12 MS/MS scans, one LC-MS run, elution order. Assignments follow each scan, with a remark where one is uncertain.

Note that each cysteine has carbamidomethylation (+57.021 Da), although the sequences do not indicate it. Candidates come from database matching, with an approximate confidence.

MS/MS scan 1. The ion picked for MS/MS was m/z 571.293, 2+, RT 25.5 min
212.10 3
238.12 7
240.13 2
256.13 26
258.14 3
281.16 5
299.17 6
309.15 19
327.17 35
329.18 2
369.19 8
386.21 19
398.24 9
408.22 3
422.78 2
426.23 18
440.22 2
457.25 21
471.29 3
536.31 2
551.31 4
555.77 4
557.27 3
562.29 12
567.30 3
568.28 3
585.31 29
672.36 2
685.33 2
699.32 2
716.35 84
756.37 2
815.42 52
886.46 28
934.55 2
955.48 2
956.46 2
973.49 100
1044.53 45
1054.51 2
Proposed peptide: PASAVMQAPNR
Est. probability: 0.99
Competing matches: none close
Calculated mass: 1140.5710 Da; Cleavages seen: 8 of 10; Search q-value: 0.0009; Residues the ladder does not order: P9-R11
Marked peaks:
386.21  y3 +PNR
457.25  y4 +A
585.31  y5 +Q
716.35  y6 +M
815.42  y7 +V
886.46  y8 +A
973.49  y9 +S
1044.53  y10 +A
256.13  b3 +PAS
327.17  b4 +A
426.23  b5 +V
557.27  b6 +M
685.33  b7 +Q
756.37  b8 +A
369.19  y3-NH3
440.22  y4-NH3
568.28  y5-NH3
699.32  y6-NH3
955.48  y9-H2O
956.46  y9-NH3
238.12  b3-H2O
309.15  b4-H2O
408.22  b5-H2O
299.17  a4
398.24  a5
562.29  p-H2O²⁺
212.10  PN internal
240.13  SAV-H2O internal
258.14  SAV internal
329.18  ASAV internal

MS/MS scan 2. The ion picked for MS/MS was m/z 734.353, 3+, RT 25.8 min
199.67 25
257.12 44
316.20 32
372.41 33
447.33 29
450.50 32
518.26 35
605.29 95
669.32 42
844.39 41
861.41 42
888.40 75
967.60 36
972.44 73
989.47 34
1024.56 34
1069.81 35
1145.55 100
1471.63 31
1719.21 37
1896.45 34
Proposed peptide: VN[Deamidated]GTNVTSNPAGVQQQSGQDAK
Est. probability: 0.70
Competing matches: VNGTN[Deamidated]VTSNPAGVQQQSGQDAK (confidence 0.10); VNGTNVTSN[Deamidated]PAGVQQQSGQDAK (confidence 0.10)
Marked peaks, assuming the first:
518.26  y5
605.29  y6 +S
861.41  y8 +QQ
989.47  y9 +Q
1145.55  y11 +GV
888.40  b9
844.39  y8-NH3
972.44  y9-NH3
669.32  b7-H2O
257.12  QQ internal

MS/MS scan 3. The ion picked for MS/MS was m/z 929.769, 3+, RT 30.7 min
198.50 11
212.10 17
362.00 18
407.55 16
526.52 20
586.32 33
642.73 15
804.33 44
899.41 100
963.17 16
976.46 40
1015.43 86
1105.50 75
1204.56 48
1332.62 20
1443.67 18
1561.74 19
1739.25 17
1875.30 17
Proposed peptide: ATGDKSEDPNPLTQQVESSSEGPSPTK via the M+1 peak
Est. probability: 0.90
Competing matches: none close
Calculated mass: 2785.2890 Da; Cleavages seen: 8 of 26; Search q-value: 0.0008; Residues the ladder does not order: A1-D8, P9-N10, P11-L12, T13-Q14, S18-E21, G22-K27
Marked peaks:
586.32  y6
976.46  y10
1105.50  y11 +E
1204.56  y12 +V
1332.62  y13 +Q
1561.74  y15 +TQ
804.33  b8
1015.43  b10 +PN
1443.67  y14-NH3
212.10  b3-H2O

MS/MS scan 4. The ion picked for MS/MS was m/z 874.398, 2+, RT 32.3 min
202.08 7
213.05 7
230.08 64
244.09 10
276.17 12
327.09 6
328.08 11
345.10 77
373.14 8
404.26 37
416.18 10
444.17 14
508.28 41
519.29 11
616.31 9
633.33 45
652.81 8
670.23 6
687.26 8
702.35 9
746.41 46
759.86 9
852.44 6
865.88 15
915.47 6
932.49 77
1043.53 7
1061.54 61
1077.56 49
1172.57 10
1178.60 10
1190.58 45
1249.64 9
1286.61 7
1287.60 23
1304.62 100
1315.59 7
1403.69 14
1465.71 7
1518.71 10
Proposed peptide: NDDVNEEWINDKTR
Est. probability: 0.99
Competing matches: none close
Calculated mass: 1746.7809 Da; Cleavages seen: 11 of 13; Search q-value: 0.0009; Residues the ladder does not order: N1-D2, T13-R14
Marked peaks:
276.17  y2 +TR
404.26  y3 +K
519.29  y4 +D
633.33  y5 +N
746.41  y6 +I
932.49  y7 +W
1061.54  y8 +E
1190.58  y9 +E
1304.62  y10 +N
652.81  y10²⁺
1403.69  y11 +V
702.35  y11²⁺
1518.71  y12 +D
759.86  y12²⁺
230.08  b2 +ND
345.10  b3 +D
444.17  b4 +V
687.26  b6 +NE
616.31  y5-NH3
915.47  y7-NH3
1043.53  y8-H2O
1172.57  y9-H2O
1286.61  y10-H2O
1287.60  y10-NH3
213.05  b2-NH3
327.09  b3-H2O
328.08  b3-NH3
670.23  b6-NH3
202.08  a2
416.18  a4
865.88  p-NH3²⁺
244.09  NE internal
373.14  NEE internal

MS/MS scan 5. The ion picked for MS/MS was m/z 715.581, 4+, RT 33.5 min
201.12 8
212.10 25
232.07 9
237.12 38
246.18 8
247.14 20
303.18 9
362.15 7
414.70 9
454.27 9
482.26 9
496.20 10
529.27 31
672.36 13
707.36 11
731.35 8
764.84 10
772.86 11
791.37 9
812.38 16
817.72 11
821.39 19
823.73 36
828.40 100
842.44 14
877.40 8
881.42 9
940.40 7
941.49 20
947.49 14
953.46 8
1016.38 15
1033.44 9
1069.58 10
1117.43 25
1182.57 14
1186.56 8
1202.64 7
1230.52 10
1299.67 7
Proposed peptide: ASACPPADDHWDVHTEKLPAMPEGAR via the M+1 peak
Est. probability: 0.90
Competing matches: none close
Calculated mass: 2857.2912 Da; Cleavages seen: 9 of 25; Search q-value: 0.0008; Residues the ladder does not order: A1-C4, P6-H14, T15-E16, A20-M21, P22-E23, G24-R26
Marked peaks:
303.18  y3 +GAR
529.27  y5 +PE
731.35  y7 +AM
828.40  y8 +P
414.70  y8²⁺
941.49  y9 +L
1069.58  y10 +K
1299.67  y12 +TE
1186.56  y21²⁺
791.37  y21³⁺
823.73  y22³⁺ +P
212.10  b3-H2O
232.07  AC internal
496.20  PPADD internal

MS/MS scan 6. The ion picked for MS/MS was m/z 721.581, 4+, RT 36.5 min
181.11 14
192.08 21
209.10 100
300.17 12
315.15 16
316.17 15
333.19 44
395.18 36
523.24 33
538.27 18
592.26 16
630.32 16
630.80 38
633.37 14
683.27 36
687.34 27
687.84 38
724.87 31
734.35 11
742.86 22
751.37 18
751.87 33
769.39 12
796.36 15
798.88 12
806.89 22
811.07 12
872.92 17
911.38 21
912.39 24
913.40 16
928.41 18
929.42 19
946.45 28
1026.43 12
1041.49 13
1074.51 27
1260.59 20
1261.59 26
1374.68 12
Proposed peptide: AHWQCLDNNNQQLWQCRPAEWK via the M+1 peak
Est. probability: 0.98
Competing matches: none close
Calculated mass: 2881.2925 Da; Cleavages seen: 13 of 21; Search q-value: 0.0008; Residues the ladder does not order: A1-H2, N8-Q11, C16-R17, P18-E20, W21-K22
Marked peaks:
333.19  y2 +WK
630.32  y5 +PAE
946.45  y7 +CR
1074.51  y8 +Q
1260.59  y9 +W
630.80  y9²⁺
687.34  y10²⁺ +L
751.37  y11²⁺ +Q
209.10  b2 +AH
395.18  b3 +W
523.24  b4 +Q
683.27  b5 +C
796.36  b6 +L
911.38  b7 +D
316.17  y2-NH3
929.42  y7-NH3
742.86  y11-NH3²⁺
806.89  y12-NH3²⁺
181.11  a2
300.17  LW internal
315.15  WQ internal
687.84  y10²⁺ 13C
751.87  y11²⁺ 13C
912.39  b7 13C
1261.59  y9 13C

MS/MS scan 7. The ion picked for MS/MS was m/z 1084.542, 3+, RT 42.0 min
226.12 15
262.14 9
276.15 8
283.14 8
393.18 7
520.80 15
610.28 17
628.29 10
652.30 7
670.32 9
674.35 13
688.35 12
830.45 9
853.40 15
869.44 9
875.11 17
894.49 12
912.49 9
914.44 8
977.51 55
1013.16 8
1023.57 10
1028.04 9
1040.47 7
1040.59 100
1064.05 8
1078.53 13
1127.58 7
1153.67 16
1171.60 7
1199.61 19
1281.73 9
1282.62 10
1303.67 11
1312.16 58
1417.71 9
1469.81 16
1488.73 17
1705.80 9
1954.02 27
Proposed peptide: VASDGPTPQGSGAATPGGSWSTQIPIRPALMDK via the M+1 peak
Est. probability: 0.90
Competing matches: none close
Calculated mass: 3249.6088 Da; Cleavages seen: 13 of 32; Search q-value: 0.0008; Residues the ladder does not order: V1-T7, P8-Q9, G10-S11, G12-A14, P16-W20, S21-T22, P25-I26, P28-L30, D32-K33
Marked peaks:
262.14  y2 +DK
393.18  y3 +M
674.35  y6 +PAL
830.45  y7 +R
1040.59  y9 +PI
520.80  y9²⁺
1153.67  y10 +I
1281.73  y11 +Q
1469.81  y13 +ST
1954.02  y18
977.51  y18²⁺
1028.04  y19²⁺ +T
1127.58  y22²⁺ +GAA
1199.61  y24²⁺ +GS
1312.16  y26²⁺ +PQ
628.29  b7
853.40  b9 +PQ
1023.57  y9-NH3
1488.73  y30-NH3²⁺
610.28  b7-H2O
1078.53  p-NH3³⁺
226.12  PQ internal
283.14  PQG internal

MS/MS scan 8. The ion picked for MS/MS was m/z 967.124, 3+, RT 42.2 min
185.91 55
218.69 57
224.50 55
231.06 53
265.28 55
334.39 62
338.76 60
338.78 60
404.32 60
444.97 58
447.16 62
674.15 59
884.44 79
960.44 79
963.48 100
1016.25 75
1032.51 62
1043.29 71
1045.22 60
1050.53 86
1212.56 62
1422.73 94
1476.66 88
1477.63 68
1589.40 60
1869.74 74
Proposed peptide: RTPETEGIFTDDNPFQSGANTPASAFK via the M+1 peak
Est. probability: 0.60
Competing matches: another sequence or form (confidence 0.40)
Marked peaks:
963.48  y10
1050.53  y11 +S
1422.73  y14 +PFQ
884.44  b8
1476.66  b13
1032.51  y11-H2O

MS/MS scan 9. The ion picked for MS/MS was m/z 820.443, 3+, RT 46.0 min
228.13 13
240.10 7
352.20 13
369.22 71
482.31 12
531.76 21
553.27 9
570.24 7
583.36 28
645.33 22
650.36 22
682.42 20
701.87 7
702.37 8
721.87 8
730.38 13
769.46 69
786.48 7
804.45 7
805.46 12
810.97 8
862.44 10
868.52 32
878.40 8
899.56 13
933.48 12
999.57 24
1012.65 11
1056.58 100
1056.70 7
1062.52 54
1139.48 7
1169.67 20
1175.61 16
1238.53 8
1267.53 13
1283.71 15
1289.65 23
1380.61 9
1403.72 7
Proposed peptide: LAPRPDPDAELNLGMVSVTLPPR via the M+1 peak
Est. probability: 0.99
Competing matches: none close
Calculated mass: 2457.3050 Da; Cleavages seen: 14 of 22; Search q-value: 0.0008; Residues the ladder does not order: L1-D6, P7-D8, P21-R23
Marked peaks:
369.22  y3 +PPR
482.31  y4 +L
583.36  y5 +T
682.42  y6 +V
769.46  y7 +S
868.52  y8 +V
999.57  y9 +M
1056.58  y10 +G
1169.67  y11 +L
1283.71  y12 +N
650.36  b6
862.44  b8 +PD
933.48  b9 +A
1062.52  b10 +E
531.76  b10²⁺
1175.61  b11 +L
1289.65  b12 +N
645.33  b12²⁺
701.87  b13²⁺ +L
730.38  b14²⁺ +G
352.20  y3-NH3
721.87  b14-NH3²⁺
228.13  LN internal
702.37  b13²⁺ 13C

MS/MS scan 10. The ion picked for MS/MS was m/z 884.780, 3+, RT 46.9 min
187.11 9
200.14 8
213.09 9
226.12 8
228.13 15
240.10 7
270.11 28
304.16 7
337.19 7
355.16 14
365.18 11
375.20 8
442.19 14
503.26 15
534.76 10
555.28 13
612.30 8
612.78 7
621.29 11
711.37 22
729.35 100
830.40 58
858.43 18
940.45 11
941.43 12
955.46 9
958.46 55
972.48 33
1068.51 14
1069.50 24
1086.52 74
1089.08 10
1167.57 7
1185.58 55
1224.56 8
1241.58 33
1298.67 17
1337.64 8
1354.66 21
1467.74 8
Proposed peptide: SPQELGVFNPN[Deamidated]GLLVQQTPEQAER
Est. probability: 0.80
Competing matches: another sequence or form (confidence 0.20)
Marked peaks:
304.16  y2 +ER
375.20  y3 +A
503.26  y4 +Q
729.35  y6 +PE
365.18  y6²⁺
830.40  y7 +T
958.46  y8 +Q
1086.52  y9 +Q
1185.58  y10 +V
1298.67  y11 +L
442.19  b4
555.28  b5 +L
612.30  b6 +G
711.37  b7 +V
858.43  b8 +F
972.48  b9 +N
1241.58  b12 +PN[Deamidated]G
1354.66  b13 +L
1467.74  b14 +L
940.45  y8-H2O
941.43  y8-NH3
1068.51  y9-H2O
1069.50  y9-NH3
534.76  y9-H2O²⁺
1167.57  y10-H2O
955.46  b9-NH3
1224.56  b12-NH3
1337.64  b13-NH3
200.14  VQ-CO internal
213.09  PN[Deamidated] internal
226.12  PQ internal
228.13  VQ internal
270.11  PN[Deamidated]G internal
355.16  PQE internal

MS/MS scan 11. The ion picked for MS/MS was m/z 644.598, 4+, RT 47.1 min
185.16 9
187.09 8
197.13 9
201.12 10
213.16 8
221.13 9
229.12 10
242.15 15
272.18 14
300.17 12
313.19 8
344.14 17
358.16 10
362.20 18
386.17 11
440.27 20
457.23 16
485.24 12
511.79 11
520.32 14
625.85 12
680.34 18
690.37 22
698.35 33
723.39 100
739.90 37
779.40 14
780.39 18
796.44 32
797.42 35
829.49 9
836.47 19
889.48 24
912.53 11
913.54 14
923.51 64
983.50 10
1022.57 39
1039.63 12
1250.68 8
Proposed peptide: QIAPSSNVWLVEDIVSLPADHKR via the M+1 peak
Est. probability: 0.99
Competing matches: none close
Calculated mass: 2573.3602 Da; Cleavages seen: 13 of 22; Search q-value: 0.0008; Residues the ladder does not order: Q1-I2, P4-N7, D13-I14, P18-D20, H21-R23
Marked peaks:
440.27  y3 +HKR
723.39  y6 +PAD
362.20  y6²⁺
836.47  y7 +L
923.51  y8 +S
1022.57  y9 +V
511.79  y9²⁺
1250.68  y11 +DI
625.85  y11²⁺
690.37  y12²⁺ +E
739.90  y13²⁺ +V
796.44  y14²⁺ +L
889.48  y15²⁺ +W
242.15  b2 +QI
313.19  b3 +A
698.35  b7
797.42  b8 +V
983.50  b9 +W
680.34  b7-H2O
779.40  b8-H2O
780.39  b8-NH3
185.16  LV-CO internal
201.12  SL internal
213.16  LV internal
229.12  VE internal
272.18  WL-CO internal
300.17  WL internal
344.14  VED internal
358.16  EDI internal
386.17  PSSN internal
457.23  LVED internal
485.24  PSSNV internal

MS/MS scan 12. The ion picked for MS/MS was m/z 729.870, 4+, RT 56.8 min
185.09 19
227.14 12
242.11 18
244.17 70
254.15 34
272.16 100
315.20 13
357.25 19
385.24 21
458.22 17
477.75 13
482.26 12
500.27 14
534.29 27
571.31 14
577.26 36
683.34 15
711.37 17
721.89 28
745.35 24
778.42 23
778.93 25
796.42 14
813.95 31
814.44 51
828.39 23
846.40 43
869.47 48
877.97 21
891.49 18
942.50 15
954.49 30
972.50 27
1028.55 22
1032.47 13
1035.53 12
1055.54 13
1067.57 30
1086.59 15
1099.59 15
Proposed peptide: DGKFEPATWEQALTEIAHAYQTLAPK via the M+1 peak
Est. probability: 0.99
Competing matches: none close
Calculated mass: 2914.4501 Da; Cleavages seen: 13 of 25; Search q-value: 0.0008; Residues the ladder does not order: D1-E5, P6-A7, T14-I16, A19-L23, P25-K26
Marked peaks:
244.17  y2 +PK
315.20  y3 +A
891.49  y8
1028.55  y9 +H
1099.59  y10 +A
721.89  y13²⁺ +TEI
778.42  y14²⁺ +L
813.95  y15²⁺ +A
877.97  y16²⁺ +Q
942.50  y17²⁺ +E
1035.53  y18²⁺ +W
577.26  b5
745.35  b7 +PA
846.40  b8 +T
1032.47  b9 +W
227.14  y2-NH3
869.47  y16-NH3²⁺
828.39  b8-H2O
778.93  y14²⁺ 13C

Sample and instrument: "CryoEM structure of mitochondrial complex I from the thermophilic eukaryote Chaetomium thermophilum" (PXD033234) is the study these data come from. organism=Thermochaetoides thermophila. Sample details: material: purified mitochondrial complex I. Protease used: trypsin. Fragmentation was carried out by HCD, with Orbitrap Fusion Lumos as the instrument.